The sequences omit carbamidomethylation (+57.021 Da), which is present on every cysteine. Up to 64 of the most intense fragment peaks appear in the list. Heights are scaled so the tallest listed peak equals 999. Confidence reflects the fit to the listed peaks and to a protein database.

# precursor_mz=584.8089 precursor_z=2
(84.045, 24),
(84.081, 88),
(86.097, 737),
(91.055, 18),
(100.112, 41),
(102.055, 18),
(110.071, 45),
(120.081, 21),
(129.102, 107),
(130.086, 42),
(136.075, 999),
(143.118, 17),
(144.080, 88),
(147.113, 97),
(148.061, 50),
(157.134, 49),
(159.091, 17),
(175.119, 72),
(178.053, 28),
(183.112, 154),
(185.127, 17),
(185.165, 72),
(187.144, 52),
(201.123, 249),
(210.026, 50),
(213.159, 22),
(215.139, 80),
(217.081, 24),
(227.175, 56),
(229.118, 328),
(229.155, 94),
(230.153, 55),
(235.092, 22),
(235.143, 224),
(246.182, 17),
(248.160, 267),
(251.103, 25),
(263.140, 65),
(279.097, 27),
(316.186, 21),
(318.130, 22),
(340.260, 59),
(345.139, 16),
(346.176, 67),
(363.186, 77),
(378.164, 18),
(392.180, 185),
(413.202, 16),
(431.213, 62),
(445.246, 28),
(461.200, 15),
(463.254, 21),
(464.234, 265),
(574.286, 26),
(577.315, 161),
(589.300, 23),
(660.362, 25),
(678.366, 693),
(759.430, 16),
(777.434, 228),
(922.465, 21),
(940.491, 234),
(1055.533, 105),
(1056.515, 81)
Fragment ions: 147.113: y1, 248.160: y2, 363.186: y3, 464.234: y4, 577.315: y5, 678.366: y6, 777.434: y7, 940.491: y8, 229.118: b2, 392.180: b3, 129.102: y1-H2O, 130.086: y1-NH3, 759.430: y7-H2O, 574.286: b5-H2O, 201.123: a2, 187.144: int(TI-CO), 215.139: int(TI), 217.081: int(TD), 235.143: int(YV-CO), 251.103: int(DY-CO), 263.140: int(YV), 279.097: int(DY), 316.186: int(TIT), 318.130: int(TDT), 378.164: int(DYV), 431.213: int(TITD), 84.081: imm K-NH3, 86.097: imm L/I, 136.075: imm Y
Best hit: LDYVTITDTK
ID confidence: 99%
Modified residues: none
Elemental formula: C52H85N11O19
Monoisotopic mass: 1167.6023 Da
Mass error: +0.8 ppm
Bond coverage: 8 of 9
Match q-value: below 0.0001
Organism: Amycolatopsis mediterranei
Order not fixed by the main ion series: L1-D2

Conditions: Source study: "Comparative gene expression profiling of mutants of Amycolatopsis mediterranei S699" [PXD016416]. Taxonomy: Amycolatopsis mediterranei S699. The sample: material: cells. Proteolytic enzyme: trypsin. The instrument was Q Exactive.